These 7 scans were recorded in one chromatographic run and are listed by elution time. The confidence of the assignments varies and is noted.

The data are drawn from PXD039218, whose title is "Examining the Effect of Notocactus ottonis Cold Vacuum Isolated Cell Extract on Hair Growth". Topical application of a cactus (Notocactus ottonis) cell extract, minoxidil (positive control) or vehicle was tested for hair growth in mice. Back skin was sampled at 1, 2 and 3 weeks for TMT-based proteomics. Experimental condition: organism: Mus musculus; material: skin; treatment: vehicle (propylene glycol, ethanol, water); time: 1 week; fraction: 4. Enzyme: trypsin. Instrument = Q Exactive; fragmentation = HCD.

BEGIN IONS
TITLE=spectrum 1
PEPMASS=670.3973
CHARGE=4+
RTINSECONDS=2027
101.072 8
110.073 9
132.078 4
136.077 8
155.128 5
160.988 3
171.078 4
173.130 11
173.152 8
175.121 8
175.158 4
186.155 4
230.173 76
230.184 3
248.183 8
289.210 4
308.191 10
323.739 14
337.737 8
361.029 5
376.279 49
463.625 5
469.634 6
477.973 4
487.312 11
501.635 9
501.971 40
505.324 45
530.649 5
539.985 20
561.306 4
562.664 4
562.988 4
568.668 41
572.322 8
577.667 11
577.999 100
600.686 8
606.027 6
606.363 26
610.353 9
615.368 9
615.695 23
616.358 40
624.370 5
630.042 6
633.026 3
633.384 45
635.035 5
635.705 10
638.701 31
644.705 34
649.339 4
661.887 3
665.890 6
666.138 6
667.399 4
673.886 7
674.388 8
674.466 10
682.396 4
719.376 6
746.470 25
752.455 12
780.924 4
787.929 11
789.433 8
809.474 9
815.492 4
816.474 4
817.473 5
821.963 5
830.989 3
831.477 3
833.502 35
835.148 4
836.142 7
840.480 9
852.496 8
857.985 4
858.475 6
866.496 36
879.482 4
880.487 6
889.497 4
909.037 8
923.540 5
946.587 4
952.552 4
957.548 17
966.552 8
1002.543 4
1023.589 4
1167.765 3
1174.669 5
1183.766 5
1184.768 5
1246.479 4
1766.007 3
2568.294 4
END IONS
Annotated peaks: immonium Q 101.072, tag ion 230.173, a1 289.210, y3-H2O++ 308.191, b2++ 337.737, y1 376.279, b6+++ 463.625, y2-H2O 487.312, b7+++ 501.971, y2 505.324, b8+++ 539.985, b9+++ 577.999, y3-H2O 615.368, b10+++ 615.695, y3-NH3 616.358, y3 633.384, b11+++ 644.705, precursor-NH3++++ 665.890, precursor-NH3++++ iso1 666.138, b2 674.466, b12+++ 682.396, y4 746.470, b7++ 752.455, b8++ 809.474, y5-H2O 815.492, y5-NH3 816.474, y5-NH3 iso1 817.473, y5 833.502, b9-NH3++ 857.985, b9++ 866.496, y6 946.587, b11-H2O++ 957.548, b11++ 966.552, y8 1174.669
Match: [TMT6plex]-SK[TMT6plex]PMK[TMT6plex]EDNNLSLQEK[TMT6plex] picked at isotope +1
Estimated confidence: 99%

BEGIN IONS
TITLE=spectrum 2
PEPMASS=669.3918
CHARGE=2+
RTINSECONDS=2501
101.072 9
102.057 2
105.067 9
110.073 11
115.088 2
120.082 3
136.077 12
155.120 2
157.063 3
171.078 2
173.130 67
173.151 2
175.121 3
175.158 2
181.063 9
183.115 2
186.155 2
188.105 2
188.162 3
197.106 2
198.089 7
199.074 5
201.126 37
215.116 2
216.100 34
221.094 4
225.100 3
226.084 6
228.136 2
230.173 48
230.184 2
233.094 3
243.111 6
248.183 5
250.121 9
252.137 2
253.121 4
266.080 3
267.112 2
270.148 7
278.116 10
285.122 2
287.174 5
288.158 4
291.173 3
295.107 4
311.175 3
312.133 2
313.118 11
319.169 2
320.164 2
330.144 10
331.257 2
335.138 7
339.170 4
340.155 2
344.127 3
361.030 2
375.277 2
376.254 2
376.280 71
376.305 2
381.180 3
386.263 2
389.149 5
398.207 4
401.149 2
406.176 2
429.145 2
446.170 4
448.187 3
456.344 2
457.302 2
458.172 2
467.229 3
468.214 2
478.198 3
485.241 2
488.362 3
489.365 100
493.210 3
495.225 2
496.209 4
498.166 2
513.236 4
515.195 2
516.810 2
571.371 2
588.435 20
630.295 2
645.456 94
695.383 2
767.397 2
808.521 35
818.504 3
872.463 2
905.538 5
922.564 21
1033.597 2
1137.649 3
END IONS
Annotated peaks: immonium Q 101.072, immonium Y 136.077, a2 173.130, b2-H2O 183.115, SQ-CO internal 188.105, SQ-H2O internal 198.089, b2 201.126, QN-CO internal 215.116, SQ internal 216.100, YG internal 221.094, tag ion 230.173, QN internal 243.111, NY-CO internal 250.121, b3-H2O 270.148, NY internal 278.116, b3 288.158, SQN-H2O internal 312.133, YGV internal 320.164, SQN internal 330.144, NYG internal 335.138, y1 376.280, b4-H2O 398.207, QNY internal 406.176, y2 489.365, SQNY internal 493.210, b5-NH3 513.236, y3 588.435, y4 645.456, y5 808.521, y6-NH3 905.538, y6 922.564, y7-NH3 1033.597, y8 1137.649
Match: SLSQNYGVLK[TMT6plex]
Estimated confidence: 99%

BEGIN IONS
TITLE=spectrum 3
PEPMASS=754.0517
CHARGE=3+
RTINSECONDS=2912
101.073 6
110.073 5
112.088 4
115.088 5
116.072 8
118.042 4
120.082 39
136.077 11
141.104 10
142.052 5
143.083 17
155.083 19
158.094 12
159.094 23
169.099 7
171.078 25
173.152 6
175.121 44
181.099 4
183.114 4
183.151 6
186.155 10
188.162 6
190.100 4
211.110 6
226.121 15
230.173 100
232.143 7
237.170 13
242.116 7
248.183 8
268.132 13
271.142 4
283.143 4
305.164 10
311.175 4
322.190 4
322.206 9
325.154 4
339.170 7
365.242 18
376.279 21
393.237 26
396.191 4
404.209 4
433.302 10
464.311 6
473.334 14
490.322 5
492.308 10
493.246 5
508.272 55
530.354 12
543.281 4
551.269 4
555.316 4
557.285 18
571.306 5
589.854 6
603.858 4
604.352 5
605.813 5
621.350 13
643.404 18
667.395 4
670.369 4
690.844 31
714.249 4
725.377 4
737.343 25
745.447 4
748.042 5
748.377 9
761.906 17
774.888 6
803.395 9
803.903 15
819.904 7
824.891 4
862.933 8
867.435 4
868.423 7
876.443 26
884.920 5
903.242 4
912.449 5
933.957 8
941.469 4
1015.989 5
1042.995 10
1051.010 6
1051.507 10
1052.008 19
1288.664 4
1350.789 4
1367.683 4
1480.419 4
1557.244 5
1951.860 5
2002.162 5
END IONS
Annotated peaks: immonium R-NH3 112.088, immonium F 120.082, immonium Y 136.077, y1-NH3 158.094, immonium W 159.094, y1 175.121, tag ion 230.173, y2-NH3 305.164, y2 322.190, a1 365.242, b1 393.237, a2 464.311, b2 492.308, y3 508.272, b6++ 603.858, b3 621.350, y5 737.343, precursor-NH3+++ 748.042, precursor-NH3+++ iso1 748.377, b9++ 761.906, y11++ 819.904, b11-H2O++ 867.435, b11++ 876.443, y13++ 933.957
Match: [TMT6plex]-YVENNK[TMT6plex]NSDNDWFR picked at isotope +1
Estimated confidence: 99%

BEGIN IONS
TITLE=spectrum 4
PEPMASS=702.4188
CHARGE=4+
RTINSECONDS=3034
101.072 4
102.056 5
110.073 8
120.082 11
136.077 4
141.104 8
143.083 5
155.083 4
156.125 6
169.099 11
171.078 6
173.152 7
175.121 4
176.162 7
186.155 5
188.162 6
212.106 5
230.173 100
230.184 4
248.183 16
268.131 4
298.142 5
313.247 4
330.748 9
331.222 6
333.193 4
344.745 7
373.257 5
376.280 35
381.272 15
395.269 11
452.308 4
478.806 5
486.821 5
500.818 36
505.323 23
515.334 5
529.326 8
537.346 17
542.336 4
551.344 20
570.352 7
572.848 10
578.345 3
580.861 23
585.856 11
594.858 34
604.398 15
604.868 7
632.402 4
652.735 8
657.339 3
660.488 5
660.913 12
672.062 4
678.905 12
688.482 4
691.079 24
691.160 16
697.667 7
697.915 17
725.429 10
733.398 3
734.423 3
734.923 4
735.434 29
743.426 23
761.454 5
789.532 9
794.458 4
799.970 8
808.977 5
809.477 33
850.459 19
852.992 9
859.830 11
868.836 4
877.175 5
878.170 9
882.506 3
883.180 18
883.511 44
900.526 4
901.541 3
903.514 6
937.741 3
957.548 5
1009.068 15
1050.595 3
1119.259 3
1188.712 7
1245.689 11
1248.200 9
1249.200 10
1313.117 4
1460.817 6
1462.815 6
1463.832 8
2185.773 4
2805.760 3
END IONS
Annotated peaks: immonium E 102.056, PA-CO internal 141.104, PA internal 169.099, PN internal 212.106, tag ion 230.173, PAE internal 298.142, b1 331.222, b2++ 344.745, y1 376.280, b3++ 395.269, b5++ 500.818, y2 505.323, b6-H2O++ 542.336, b6++ 551.344, b7-H2O++ 585.856, b7++ 594.858, y3 604.398, b12+++ 652.735, a2 660.488, y7++ 660.913, b9++ 678.905, b2 688.482, b13+++ 691.079, precursor-H2O++++ 697.667, precursor-NH3++++ 697.915, y8++ 725.429, b10-H2O++ 734.423, b10-H2O++ iso1 734.923, y4 735.434, b10++ 743.426, b3 789.532, b11++ 799.970, y10++ 809.477, y5 850.459, y11++ 852.992, y12++ 903.514, y14++ 1009.068, b7 1188.712
Match: [TMT6plex]-TK[TMT6plex]TPNTSPAELK[TMT6plex]DMVEK[TMT6plex] picked at isotope +1
Estimated confidence: 99%

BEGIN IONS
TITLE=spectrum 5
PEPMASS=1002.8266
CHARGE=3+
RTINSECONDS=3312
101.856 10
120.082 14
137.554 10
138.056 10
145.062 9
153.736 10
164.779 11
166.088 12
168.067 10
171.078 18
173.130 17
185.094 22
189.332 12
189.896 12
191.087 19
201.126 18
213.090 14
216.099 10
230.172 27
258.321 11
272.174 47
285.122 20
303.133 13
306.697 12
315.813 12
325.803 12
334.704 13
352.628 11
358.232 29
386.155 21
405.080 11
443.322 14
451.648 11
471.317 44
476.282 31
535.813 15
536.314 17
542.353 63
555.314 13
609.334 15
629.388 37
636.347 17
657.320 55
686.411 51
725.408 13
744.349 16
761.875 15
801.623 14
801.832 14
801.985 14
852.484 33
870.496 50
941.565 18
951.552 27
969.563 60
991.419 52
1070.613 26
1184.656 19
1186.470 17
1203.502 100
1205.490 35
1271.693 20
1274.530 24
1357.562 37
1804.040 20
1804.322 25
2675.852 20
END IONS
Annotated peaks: SG internal 145.062, VT-CO internal 173.130, PS internal 185.094, VT internal 201.126, PD internal 213.090, ASG internal 216.099, tag ion 230.172, y2 272.174, TGGS internal 303.133, b1 358.232, PC[Carbamidomethyl]Q internal 386.155, a2 443.322, b2 471.317, b3 542.353, b4 629.388, y5 657.320, b5 686.411, y6 744.349, b7-H2O 852.484, b7 870.496, a8 941.565, b8-H2O 951.552, b8 969.563, y8 991.419, b9 1070.613, b11 1184.656, y10-NH3 1186.470, y10 1203.502, b12 1271.693, y11 1274.530
Match: [TMT6plex]-QIASGPSVTGGSITVM[Oxidation]APDSC[Carbamidomethyl]SPC[Carbamidomethyl]QPR picked at isotope +1
Estimated confidence: 99%

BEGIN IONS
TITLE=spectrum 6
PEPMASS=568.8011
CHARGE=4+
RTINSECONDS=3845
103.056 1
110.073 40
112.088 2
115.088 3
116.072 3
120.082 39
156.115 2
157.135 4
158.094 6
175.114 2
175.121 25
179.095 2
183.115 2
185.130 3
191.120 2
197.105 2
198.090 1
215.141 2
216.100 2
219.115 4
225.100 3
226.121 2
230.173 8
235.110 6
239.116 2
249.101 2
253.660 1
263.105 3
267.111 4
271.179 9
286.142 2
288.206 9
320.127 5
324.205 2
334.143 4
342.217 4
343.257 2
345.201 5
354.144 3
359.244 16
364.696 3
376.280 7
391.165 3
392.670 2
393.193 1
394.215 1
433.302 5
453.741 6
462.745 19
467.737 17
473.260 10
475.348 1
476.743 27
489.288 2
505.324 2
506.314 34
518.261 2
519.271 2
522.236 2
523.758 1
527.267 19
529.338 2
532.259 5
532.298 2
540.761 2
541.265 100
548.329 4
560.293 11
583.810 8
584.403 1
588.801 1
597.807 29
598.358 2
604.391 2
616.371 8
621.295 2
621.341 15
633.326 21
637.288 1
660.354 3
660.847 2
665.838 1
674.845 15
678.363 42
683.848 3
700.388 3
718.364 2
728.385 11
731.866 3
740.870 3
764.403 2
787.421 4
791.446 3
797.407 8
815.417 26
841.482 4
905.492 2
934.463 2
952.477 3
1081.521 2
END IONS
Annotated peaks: immonium H 110.073, immonium R-NH3 112.088, immonium F 120.082, IA-CO internal 157.135, y1-NH3 158.094, y1 175.121, IA internal 185.130, FA-CO internal 191.120, SH-CO internal 197.105, QS-H2O internal 198.090, QS internal 216.100, FA internal 219.115, SH internal 225.100, tag ion 230.173, DF-CO internal 235.110, HE-CO internal 239.116, HE-H2O internal 249.101, y4++ 253.660, DF internal 263.105, HE internal 267.111, y2-NH3 271.179, LGD internal 286.142, y2 288.206, GDF internal 320.127, DFA internal 334.143, y3-NH3 342.217, b1 345.201, SHE internal 354.144, y3 359.244, GDFA internal 391.165, PASH internal 393.193, b7-H2O++ 467.737, b2 473.260, b7++ 476.743, y4-NH3 489.288, y4 506.314, PASHE internal 522.236, b8-H2O++ 532.259, a3 532.298, b8++ 541.265, b3 560.293, b9-H2O++ 588.801, b9++ 597.807, y5 621.341, b10++ 633.326, y12++ 660.354, b11-H2O++ 674.845, y6 678.363, b11++ 683.848, a5 700.388, b5 728.385, b12-H2O++ 731.866, b12++ 740.870, a6 787.421, y7 791.446, b13++ 797.407, b6 815.417, y8 905.492, b7-H2O 934.463, b7 952.477, b8 1081.521
Match: [TMT6plex]-DQSPASHEIATNLGDFALR picked at isotope +1
Estimated confidence: 50%
Other contenders: [TMT6plex]-DQSPASHEIATNLGDFAIR picked at isotope +1 - 50%

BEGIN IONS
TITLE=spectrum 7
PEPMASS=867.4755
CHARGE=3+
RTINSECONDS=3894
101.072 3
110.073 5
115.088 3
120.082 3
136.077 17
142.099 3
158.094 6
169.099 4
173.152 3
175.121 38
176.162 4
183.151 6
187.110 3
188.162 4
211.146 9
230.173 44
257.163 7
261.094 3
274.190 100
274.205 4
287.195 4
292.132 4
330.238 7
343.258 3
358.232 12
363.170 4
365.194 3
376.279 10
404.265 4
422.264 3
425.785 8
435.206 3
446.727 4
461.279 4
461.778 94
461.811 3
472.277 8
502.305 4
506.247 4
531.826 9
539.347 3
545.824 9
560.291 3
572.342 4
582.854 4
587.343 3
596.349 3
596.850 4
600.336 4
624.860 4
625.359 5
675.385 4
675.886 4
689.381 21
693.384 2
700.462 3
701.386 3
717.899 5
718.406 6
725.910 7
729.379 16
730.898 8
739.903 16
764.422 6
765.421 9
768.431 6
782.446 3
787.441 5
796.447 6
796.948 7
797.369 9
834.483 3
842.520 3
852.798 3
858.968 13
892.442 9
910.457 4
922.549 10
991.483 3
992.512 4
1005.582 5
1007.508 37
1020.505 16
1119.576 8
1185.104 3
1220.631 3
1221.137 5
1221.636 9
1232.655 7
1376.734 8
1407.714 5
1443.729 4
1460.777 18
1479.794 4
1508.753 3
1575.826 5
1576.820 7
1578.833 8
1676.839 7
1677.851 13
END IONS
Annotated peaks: immonium Q 101.072, immonium Y 136.077, y1-NH3 158.094, PA internal 169.099, y1 175.121, IP-CO internal 183.151, IP internal 211.146, tag ion 230.173, ME internal 261.094, b1 287.195, YQ internal 292.132, YQA internal 363.170, b3++ 404.265, a2 422.264, y3 435.206, y7-H2O++ 446.727, b4++ 461.778, y4 506.247, b6++ 545.824, b7-H2O++ 587.343, b7++ 596.349, b7++ iso1 596.850, b8++ 624.860, b8++ iso1 625.359, b9++ 689.381, b10-H2O++ 730.898, b10++ 739.903, b11-H2O++ 787.441, b11++ 796.447, b11++ iso1 796.948, y6 797.369, y7-H2O 892.442, y7 910.457, b4 922.549, y8 1007.508, y10 1221.636, y12 1407.714, y13 1508.753, y15 1676.839, y15 iso1 1677.851
Match: [TMT6plex]-GYK[TMT6plex]DPATGETIPLYQAMER picked at isotope +2
Estimated confidence: 90%